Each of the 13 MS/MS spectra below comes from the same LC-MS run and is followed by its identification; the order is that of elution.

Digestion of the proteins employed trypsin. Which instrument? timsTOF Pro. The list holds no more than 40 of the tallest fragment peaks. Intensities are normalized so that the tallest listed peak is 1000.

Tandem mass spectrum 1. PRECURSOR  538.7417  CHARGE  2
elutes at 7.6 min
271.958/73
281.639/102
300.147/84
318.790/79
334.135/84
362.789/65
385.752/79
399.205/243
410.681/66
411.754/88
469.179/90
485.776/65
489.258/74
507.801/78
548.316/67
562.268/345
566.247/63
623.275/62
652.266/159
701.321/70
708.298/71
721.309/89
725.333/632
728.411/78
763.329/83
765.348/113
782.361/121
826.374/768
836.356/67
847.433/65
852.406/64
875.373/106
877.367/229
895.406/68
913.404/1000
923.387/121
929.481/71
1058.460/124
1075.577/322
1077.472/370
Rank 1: YSTYYHSR
Reliability: very high
Elemental formula: C49H65N13O15
Share of listed intensity explained: 50%
Cleavages seen: 5 of 7
Protein: Collagen-like protein (A0A8K1SSP5)
Order taken from the database: H6-R8
Peak annotations:
271.958/73 <?>
281.639/102 <y4²⁺>
300.147/84 <?>
318.790/79 <?>
334.135/84 <b3-H2O>
362.789/65 <?>
385.752/79 <?>
399.205/243 <y3>
410.681/66 <?>
411.754/88 <?>
469.179/90 <?>
485.776/65 <?>
489.258/74 <?>
507.801/78 <?>
548.316/67 <?>
562.268/345 <y4>
566.247/63 <?>
623.275/62 <?>
652.266/159 <?>
701.321/70 <?>
708.298/71 <y5-NH3>
721.309/89 <?>
725.333/632 <y5>
728.411/78 <?>
763.329/83 <?>
765.348/113 <?>
782.361/121 <?>
826.374/768 <y6>
836.356/67 <?>
847.433/65 <?>
852.406/64 <?>
875.373/106 <?>
877.367/229 <?>
895.406/68 <y7-H2O>
913.404/1000 <y7>
923.387/121 <?>
929.481/71 <?>
1058.460/124 <?>
1075.577/322 <?>
1077.472/370 <?>

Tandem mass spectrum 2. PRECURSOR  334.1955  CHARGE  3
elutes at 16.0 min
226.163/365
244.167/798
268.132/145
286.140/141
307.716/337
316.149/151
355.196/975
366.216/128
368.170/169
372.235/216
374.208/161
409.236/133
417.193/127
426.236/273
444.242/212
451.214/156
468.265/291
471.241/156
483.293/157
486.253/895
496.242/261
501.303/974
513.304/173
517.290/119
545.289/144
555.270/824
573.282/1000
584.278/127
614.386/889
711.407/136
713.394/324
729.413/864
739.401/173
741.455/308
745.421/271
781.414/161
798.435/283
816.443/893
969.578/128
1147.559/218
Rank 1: ALSDIKEPK
Reliability: very high
Elemental formula: C44H77N11O15
Share of listed intensity explained: 52%
Cleavages seen: 5 of 8
Order taken from the database: A1-L2, K6-E7, P8-K9
Peak annotations:
226.163/365 <?>
244.167/798 <y2>
268.132/145 <?>
286.140/141 <?>
307.716/337 <?>
316.149/151 <internal-LSD>
355.196/975 <y3-H2O>
366.216/128 <?>
368.170/169 <?>
372.235/216 <?>
374.208/161 <?>
409.236/133 <?>
417.193/127 <?>
426.236/273 <?>
444.242/212 <internal-SDIK>
451.214/156 <?>
468.265/291 <?>
471.241/156 <?>
483.293/157 <y4-H2O>
486.253/895 <internal-DIKE>
496.242/261 <?>
501.303/974 <y4>
513.304/173 <?>
517.290/119 <?>
545.289/144 <?>
555.270/824 <?>
573.282/1000 <?>
584.278/127 <?>
614.386/889 <y5>
711.407/136 <y6-H2O>
713.394/324 <?>
729.413/864 <y6>
739.401/173 <b7-H2O>
741.455/308 <?>
745.421/271 <?>
781.414/161 <?>
798.435/283 <y7-H2O>
816.443/893 <y7>
969.578/128 <?>
1147.559/218 <?>

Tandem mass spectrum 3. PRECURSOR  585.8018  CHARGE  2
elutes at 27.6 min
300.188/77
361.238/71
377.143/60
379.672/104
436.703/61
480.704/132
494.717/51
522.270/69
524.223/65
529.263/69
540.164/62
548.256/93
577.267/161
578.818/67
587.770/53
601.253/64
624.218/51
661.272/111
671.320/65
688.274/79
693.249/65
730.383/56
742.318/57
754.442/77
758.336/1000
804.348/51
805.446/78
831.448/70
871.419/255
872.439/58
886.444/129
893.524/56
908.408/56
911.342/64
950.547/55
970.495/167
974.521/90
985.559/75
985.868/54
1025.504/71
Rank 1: TVVIPDENQR
Reliability: high
Elemental formula: C49H83N15O18
Share of listed intensity explained: 39%
Cleavages seen: 3 of 9
Order taken from the database: T1-V2, P5-R10
Peak annotations:
300.188/77 <b3>
361.238/71 <?>
377.143/60 <?>
379.672/104 <y6²⁺>
436.703/61 <?>
480.704/132 <?>
494.717/51 <?>
522.270/69 <?>
524.223/65 <?>
529.263/69 <?>
540.164/62 <?>
548.256/93 <?>
577.267/161 <?>
578.818/67 <?>
587.770/53 <?>
601.253/64 <?>
624.218/51 <?>
661.272/111 <?>
671.320/65 <?>
688.274/79 <?>
693.249/65 <?>
730.383/56 <?>
742.318/57 <?>
754.442/77 <?>
758.336/1000 <y6>
804.348/51 <?>
805.446/78 <?>
831.448/70 <?>
871.419/255 <y7>
872.439/58 <?>
886.444/129 <?>
893.524/56 <?>
908.408/56 <?>
911.342/64 <?>
950.547/55 <?>
970.495/167 <y8>
974.521/90 <?>
985.559/75 <?>
985.868/54 <?>
1025.504/71 <?>

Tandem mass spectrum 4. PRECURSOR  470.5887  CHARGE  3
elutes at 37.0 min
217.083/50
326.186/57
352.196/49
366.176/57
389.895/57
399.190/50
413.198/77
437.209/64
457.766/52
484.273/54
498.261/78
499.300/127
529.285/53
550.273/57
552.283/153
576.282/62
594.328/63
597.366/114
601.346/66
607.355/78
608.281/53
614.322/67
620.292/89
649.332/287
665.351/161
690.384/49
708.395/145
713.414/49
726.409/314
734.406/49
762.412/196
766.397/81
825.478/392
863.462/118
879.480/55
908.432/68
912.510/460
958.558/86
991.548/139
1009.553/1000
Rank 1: ITDAPSVEVHITK
Reliability: high
Elemental formula: C62H104N16O21
Share of listed intensity explained: 52%
Cleavages seen: 5 of 12
Order taken from the database: I1-A4, V9-K13
Peak annotations:
217.083/50 <?>
326.186/57 <?>
352.196/49 <internal-HIT>
366.176/57 <internal-EVH>
389.895/57 <?>
399.190/50 <?>
413.198/77 <internal-PSVE>
437.209/64 <?>
457.766/52 <?>
484.273/54 <?>
498.261/78 <?>
499.300/127 <?>
529.285/53 <?>
550.273/57 <?>
552.283/153 <?>
576.282/62 <?>
594.328/63 <?>
597.366/114 <y5>
601.346/66 <?>
607.355/78 <?>
608.281/53 <?>
614.322/67 <?>
620.292/89 <?>
649.332/287 <?>
665.351/161 <?>
690.384/49 <?>
708.395/145 <y6-H2O>
713.414/49 <?>
726.409/314 <y6>
734.406/49 <?>
762.412/196 <?>
766.397/81 <?>
825.478/392 <y7>
863.462/118 <?>
879.480/55 <?>
908.432/68 <?>
912.510/460 <y8>
958.558/86 <?>
991.548/139 <y9-H2O>
1009.553/1000 <y9>

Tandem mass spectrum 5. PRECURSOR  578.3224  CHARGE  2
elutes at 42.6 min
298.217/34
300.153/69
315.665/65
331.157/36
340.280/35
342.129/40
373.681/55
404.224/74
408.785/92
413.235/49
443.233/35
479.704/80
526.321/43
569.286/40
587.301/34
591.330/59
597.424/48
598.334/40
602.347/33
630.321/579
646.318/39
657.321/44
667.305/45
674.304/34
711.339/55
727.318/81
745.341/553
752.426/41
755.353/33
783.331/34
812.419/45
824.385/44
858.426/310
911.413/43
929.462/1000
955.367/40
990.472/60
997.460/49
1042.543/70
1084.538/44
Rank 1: LIAIDPETGAR
Reliability: very high
Elemental formula: C50H86N14O17
Share of listed intensity explained: 70%
Cleavages seen: 6 of 10
Order taken from the database: P6-E7, T8-R11
Peak annotations:
298.217/34 <b3>
300.153/69 <internal-AID>
315.665/65 <y6²⁺>
331.157/36 <?>
340.280/35 <?>
342.129/40 <internal-DPE>
373.681/55 <?>
404.224/74 <y4>
408.785/92 <?>
413.235/49 <internal-IAID>
443.233/35 <?>
479.704/80 <?>
526.321/43 <b5>
569.286/40 <?>
587.301/34 <?>
591.330/59 <?>
597.424/48 <?>
598.334/40 <?>
602.347/33 <?>
630.321/579 <y6>
646.318/39 <?>
657.321/44 <?>
667.305/45 <?>
674.304/34 <?>
711.339/55 <?>
727.318/81 <?>
745.341/553 <y7>
752.426/41 <b7>
755.353/33 <?>
783.331/34 <?>
812.419/45 <?>
824.385/44 <?>
858.426/310 <y8>
911.413/43 <?>
929.462/1000 <y9>
955.367/40 <?>
990.472/60 <?>
997.460/49 <?>
1042.543/70 <y10>
1084.538/44 <?>

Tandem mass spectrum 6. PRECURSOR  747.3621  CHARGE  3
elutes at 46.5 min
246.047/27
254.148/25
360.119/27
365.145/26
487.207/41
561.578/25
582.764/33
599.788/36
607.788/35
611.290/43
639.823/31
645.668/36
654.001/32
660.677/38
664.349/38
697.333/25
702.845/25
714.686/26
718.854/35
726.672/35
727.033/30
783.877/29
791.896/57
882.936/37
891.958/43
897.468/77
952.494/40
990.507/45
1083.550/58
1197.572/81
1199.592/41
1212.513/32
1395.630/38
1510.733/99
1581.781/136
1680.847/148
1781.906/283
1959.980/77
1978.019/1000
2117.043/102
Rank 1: DM[Oxidation]PVTVAVDVNGESVHTTGPAK
Reliability: high
Elemental formula: C94H154N26O35S
Share of listed intensity explained: 67%
Cleavages seen: 9 of 21
Order taken from the database: D1-M2, V8-V10, G12-E13, S14-K22
Peak annotations:
246.047/27 <?>
254.148/25 <?>
360.119/27 <b3>
365.145/26 <?>
487.207/41 <?>
561.578/25 <?>
582.764/33 <?>
599.788/36 <?>
607.788/35 <?>
611.290/43 <?>
639.823/31 <y13-H2O²⁺>
645.668/36 <?>
654.001/32 <?>
660.677/38 <?>
664.349/38 <?>
697.333/25 <y14-H2O²⁺>
702.845/25 <?>
714.686/26 <?>
718.854/35 <?>
726.672/35 <?>
727.033/30 <?>
783.877/29 <?>
791.896/57 <?>
882.936/37 <y18-NH3²⁺>
891.958/43 <?>
897.468/77 <y9>
952.494/40 <?>
990.507/45 <?>
1083.550/58 <y11>
1197.572/81 <y12>
1199.592/41 <?>
1212.513/32 <?>
1395.630/38 <?>
1510.733/99 <y15>
1581.781/136 <y16>
1680.847/148 <y17>
1781.906/283 <y18>
1959.980/77 <y20-H2O>
1978.019/1000 <y20>
2117.043/102 <?>

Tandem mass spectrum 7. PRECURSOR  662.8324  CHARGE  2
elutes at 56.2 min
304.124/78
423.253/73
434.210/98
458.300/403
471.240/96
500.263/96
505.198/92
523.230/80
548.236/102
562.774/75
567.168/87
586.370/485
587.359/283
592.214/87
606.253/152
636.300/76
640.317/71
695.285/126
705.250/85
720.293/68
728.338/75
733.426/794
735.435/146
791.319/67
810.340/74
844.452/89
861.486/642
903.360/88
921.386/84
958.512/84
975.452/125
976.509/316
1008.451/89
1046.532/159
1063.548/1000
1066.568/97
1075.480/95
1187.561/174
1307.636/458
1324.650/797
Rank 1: FNSDQFQAVLR
Reliability: very high
Elemental formula: C59H89N17O18
Share of listed intensity explained: 59%
Cleavages seen: 6 of 10
Order taken from the database: F1-N2, A8-R11
Peak annotations:
304.124/78 <?>
423.253/73 <?>
434.210/98 <?>
458.300/403 <y4>
471.240/96 <?>
500.263/96 <?>
505.198/92 <?>
523.230/80 <?>
548.236/102 <?>
562.774/75 <?>
567.168/87 <?>
586.370/485 <y5>
587.359/283 <?>
592.214/87 <?>
606.253/152 <?>
636.300/76 <?>
640.317/71 <?>
695.285/126 <?>
705.250/85 <?>
720.293/68 <?>
728.338/75 <?>
733.426/794 <y6>
735.435/146 <?>
791.319/67 <?>
810.340/74 <?>
844.452/89 <y7-NH3>
861.486/642 <y7>
903.360/88 <?>
921.386/84 <b8-NH3>
958.512/84 <y8-H2O>
975.452/125 <?>
976.509/316 <y8>
1008.451/89 <?>
1046.532/159 <y9-NH3>
1063.548/1000 <y9>
1066.568/97 <?>
1075.480/95 <?>
1187.561/174 <?>
1307.636/458 <?>
1324.650/797 <p>

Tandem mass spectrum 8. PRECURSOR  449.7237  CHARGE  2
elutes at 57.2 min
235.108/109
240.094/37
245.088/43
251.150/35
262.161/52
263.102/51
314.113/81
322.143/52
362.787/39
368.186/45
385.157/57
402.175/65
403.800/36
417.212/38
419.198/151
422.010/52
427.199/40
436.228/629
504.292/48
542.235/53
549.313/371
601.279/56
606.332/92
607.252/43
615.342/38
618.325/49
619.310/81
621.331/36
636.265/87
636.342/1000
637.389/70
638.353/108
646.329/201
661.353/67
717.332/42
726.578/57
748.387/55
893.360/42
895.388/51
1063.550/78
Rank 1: DFSLFNR
Reliability: high
Elemental formula: C41H59N11O12
Share of listed intensity explained: 58%
Cleavages seen: 3 of 6
Order taken from the database: D1-F2, F5-R7
Peak annotations:
235.108/109 <a2>
240.094/37 <?>
245.088/43 <b2-H2O>
251.150/35 <?>
262.161/52 <?>
263.102/51 <b2>
314.113/81 <?>
322.143/52 <a3>
362.787/39 <?>
368.186/45 <?>
385.157/57 <?>
402.175/65 <?>
403.800/36 <?>
417.212/38 <?>
419.198/151 <y3-NH3>
422.010/52 <?>
427.199/40 <?>
436.228/629 <y3>
504.292/48 <?>
542.235/53 <?>
549.313/371 <y4>
601.279/56 <?>
606.332/92 <?>
607.252/43 <?>
615.342/38 <?>
618.325/49 <y5-H2O>
619.310/81 <y5-NH3>
621.331/36 <?>
636.265/87 <?>
636.342/1000 <y5>
637.389/70 <?>
638.353/108 <?>
646.329/201 <?>
661.353/67 <?>
717.332/42 <?>
726.578/57 <?>
748.387/55 <?>
893.360/42 <?>
895.388/51 <?>
1063.550/78 <?>

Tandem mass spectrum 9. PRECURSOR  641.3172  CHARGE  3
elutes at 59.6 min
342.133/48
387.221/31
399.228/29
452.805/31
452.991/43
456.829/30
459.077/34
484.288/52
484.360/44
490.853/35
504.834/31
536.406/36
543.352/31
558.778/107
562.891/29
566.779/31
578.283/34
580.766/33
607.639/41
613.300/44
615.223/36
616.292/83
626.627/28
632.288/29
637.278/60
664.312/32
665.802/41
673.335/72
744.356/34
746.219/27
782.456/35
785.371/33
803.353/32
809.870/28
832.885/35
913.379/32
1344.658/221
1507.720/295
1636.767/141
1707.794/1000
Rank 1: TIAEYLDATPNWRTDR
Reliability: high
Elemental formula: C84H128N24O28
Share of listed intensity explained: 61%
Cleavages seen: 6 of 15
Order taken from the database: T1-I2, A8-R16
Peak annotations:
342.133/48 <?>
387.221/31 <?>
399.228/29 <?>
452.805/31 <?>
452.991/43 <?>
456.829/30 <?>
459.077/34 <?>
484.288/52 <?>
484.360/44 <?>
490.853/35 <?>
504.834/31 <?>
536.406/36 <?>
543.352/31 <?>
558.778/107 <y9²⁺>
562.891/29 <?>
566.779/31 <?>
578.283/34 <b5>
580.766/33 <?>
607.639/41 <?>
613.300/44 <?>
615.223/36 <?>
616.292/83 <y10²⁺>
626.627/28 <?>
632.288/29 <?>
637.278/60 <?>
664.312/32 <?>
665.802/41 <?>
673.335/72 <?>
744.356/34 <?>
746.219/27 <?>
782.456/35 <?>
785.371/33 <?>
803.353/32 <?>
809.870/28 <?>
832.885/35 <?>
913.379/32 <?>
1344.658/221 <y11>
1507.720/295 <y12>
1636.767/141 <y13>
1707.794/1000 <y14>

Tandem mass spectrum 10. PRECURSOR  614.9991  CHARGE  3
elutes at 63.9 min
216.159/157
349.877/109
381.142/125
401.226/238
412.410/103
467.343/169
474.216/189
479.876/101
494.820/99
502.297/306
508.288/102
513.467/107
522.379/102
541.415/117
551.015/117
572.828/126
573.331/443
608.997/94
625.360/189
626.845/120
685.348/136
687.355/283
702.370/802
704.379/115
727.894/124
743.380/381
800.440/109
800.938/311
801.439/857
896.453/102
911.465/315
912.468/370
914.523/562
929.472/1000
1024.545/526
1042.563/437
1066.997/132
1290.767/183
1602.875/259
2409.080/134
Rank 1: ELFTRGGPAIVEALQNK
Reliability: very high
Elemental formula: C82H135N23O25
Share of listed intensity explained: 72%
Cleavages seen: 8 of 16
Order taken from the database: E1-L2, F3-G6, G7-A9, Q15-K17
Peak annotations:
216.159/157 <?>
349.877/109 <?>
381.142/125 <?>
401.226/238 <y7²⁺>
412.410/103 <?>
467.343/169 <?>
474.216/189 <?>
479.876/101 <?>
494.820/99 <?>
502.297/306 <y4>
508.288/102 <?>
513.467/107 <?>
522.379/102 <?>
541.415/117 <?>
551.015/117 <?>
572.828/126 <?>
573.331/443 <y5>
608.997/94 <p-H2O³⁺>
625.360/189 <?>
626.845/120 <b12-H2O²⁺>
685.348/136 <y6-NH3>
687.355/283 <b6-NH3>
702.370/802 <y6>
704.379/115 <b6>
727.894/124 <b14²⁺>
743.380/381 <b7-H2O>
800.440/109 <?>
800.938/311 <y15²⁺>
801.439/857 <y7>
896.453/102 <?>
911.465/315 <b9-H2O>
912.468/370 <b9-NH3>
914.523/562 <y8>
929.472/1000 <b9>
1024.545/526 <b10-H2O>
1042.563/437 <b10>
1066.997/132 <?>
1290.767/183 <?>
1602.875/259 <?>
2409.080/134 <?>

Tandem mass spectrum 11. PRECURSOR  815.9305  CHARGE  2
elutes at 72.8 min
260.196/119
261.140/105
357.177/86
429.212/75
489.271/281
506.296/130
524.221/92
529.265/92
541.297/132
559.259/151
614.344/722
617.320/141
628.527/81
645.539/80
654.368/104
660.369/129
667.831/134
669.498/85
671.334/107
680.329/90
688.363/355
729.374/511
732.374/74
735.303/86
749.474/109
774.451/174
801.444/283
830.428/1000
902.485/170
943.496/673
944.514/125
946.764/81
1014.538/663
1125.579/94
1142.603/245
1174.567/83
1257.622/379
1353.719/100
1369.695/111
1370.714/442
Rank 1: FIIDQAITDPEQLK
Reliability: very high
Elemental formula: C74H119N17O24
Share of listed intensity explained: 74%
Cleavages seen: 9 of 13
Order taken from the database: F1-I2, P10-Q12, L13-K14
Peak annotations:
260.196/119 <y2>
261.140/105 <?>
357.177/86 <internal-IDQ>
429.212/75 <?>
489.271/281 <b4>
506.296/130 <?>
524.221/92 <?>
529.265/92 <?>
541.297/132 <?>
559.259/151 <?>
614.344/722 <y5>
617.320/141 <b5>
628.527/81 <?>
645.539/80 <?>
654.368/104 <?>
660.369/129 <a6>
667.831/134 <?>
669.498/85 <?>
671.334/107 <b6-NH3>
680.329/90 <?>
688.363/355 <b6>
729.374/511 <y6>
732.374/74 <?>
735.303/86 <?>
749.474/109 <?>
774.451/174 <?>
801.444/283 <b7>
830.428/1000 <y7>
902.485/170 <b8>
943.496/673 <y8>
944.514/125 <?>
946.764/81 <?>
1014.538/663 <y9>
1125.579/94 <y10-NH3>
1142.603/245 <y10>
1174.567/83 <?>
1257.622/379 <y11>
1353.719/100 <?>
1369.695/111 <?>
1370.714/442 <y12>

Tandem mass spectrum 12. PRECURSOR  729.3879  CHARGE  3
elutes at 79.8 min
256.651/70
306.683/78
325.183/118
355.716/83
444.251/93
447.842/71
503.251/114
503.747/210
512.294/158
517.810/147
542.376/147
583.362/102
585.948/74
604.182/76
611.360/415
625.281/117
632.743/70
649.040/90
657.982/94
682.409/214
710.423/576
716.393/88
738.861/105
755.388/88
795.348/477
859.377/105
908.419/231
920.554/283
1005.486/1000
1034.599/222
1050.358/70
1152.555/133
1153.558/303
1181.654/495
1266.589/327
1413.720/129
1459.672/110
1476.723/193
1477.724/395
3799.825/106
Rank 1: RLGANVVPINFPIGAEDEFK
Reliability: high
Elemental formula: C100H156N26O29
Share of listed intensity explained: 70%
Cleavages seen: 8 of 19
Order taken from the database: R1-N5, P8-I9, G14-K20
Peak annotations:
256.651/70 <b5²⁺>
306.683/78 <?>
325.183/118 <internal-PIN>
355.716/83 <b7²⁺>
444.251/93 <?>
447.842/71 <?>
503.251/114 <y9²⁺>
503.747/210 <?>
512.294/158 <b5>
517.810/147 <b10²⁺>
542.376/147 <?>
583.362/102 <a6>
585.948/74 <?>
604.182/76 <?>
611.360/415 <b6>
625.281/117 <y11-NH3²⁺>
632.743/70 <?>
649.040/90 <?>
657.982/94 <?>
682.409/214 <?>
710.423/576 <b7>
716.393/88 <b14-NH3²⁺>
738.861/105 <y13²⁺>
755.388/88 <?>
795.348/477 <y7>
859.377/105 <?>
908.419/231 <y8>
920.554/283 <b9>
1005.486/1000 <y9>
1034.599/222 <b10>
1050.358/70 <?>
1152.555/133 <y10>
1153.558/303 <?>
1181.654/495 <b11>
1266.589/327 <y11>
1413.720/129 <?>
1459.672/110 <y13-NH3>
1476.723/193 <y13>
1477.724/395 <?>
3799.825/106 <?>

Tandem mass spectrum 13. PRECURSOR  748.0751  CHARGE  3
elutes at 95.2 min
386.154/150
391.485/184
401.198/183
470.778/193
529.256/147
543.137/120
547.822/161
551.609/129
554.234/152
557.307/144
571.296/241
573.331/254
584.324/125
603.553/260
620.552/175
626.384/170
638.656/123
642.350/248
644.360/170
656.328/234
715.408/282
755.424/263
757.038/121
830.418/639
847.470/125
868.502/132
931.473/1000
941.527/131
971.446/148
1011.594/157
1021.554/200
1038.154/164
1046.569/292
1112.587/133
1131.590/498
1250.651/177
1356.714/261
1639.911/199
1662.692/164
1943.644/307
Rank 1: LAESGLAIIAATSLTDAAQQAVK
Reliability: high
Elemental formula: C97H168N26O34
Share of listed intensity explained: 47%
Cleavages seen: 11 of 22
Order taken from the database: L1-S4, G5-L6, A10-T12, S13-L14, Q19-K23
Peak annotations:
386.154/150 <?>
391.485/184 <?>
401.198/183 <b4>
470.778/193 <?>
529.256/147 <?>
543.137/120 <?>
547.822/161 <?>
551.609/129 <?>
554.234/152 <?>
557.307/144 <?>
571.296/241 <b6>
573.331/254 <y5>
584.324/125 <?>
603.553/260 <?>
620.552/175 <?>
626.384/170 <?>
638.656/123 <?>
642.350/248 <b7>
644.360/170 <y6>
656.328/234 <?>
715.408/282 <y7>
755.424/263 <b8>
757.038/121 <?>
830.418/639 <y8>
847.470/125 <?>
868.502/132 <b9>
931.473/1000 <y9>
941.527/131 <?>
971.446/148 <?>
1011.594/157 <?>
1021.554/200 <?>
1038.154/164 <?>
1046.569/292 <?>
1112.587/133 <?>
1131.590/498 <y11>
1250.651/177 <?>
1356.714/261 <y14-H2O>
1639.911/199 <?>
1662.692/164 <?>
1943.644/307 <?>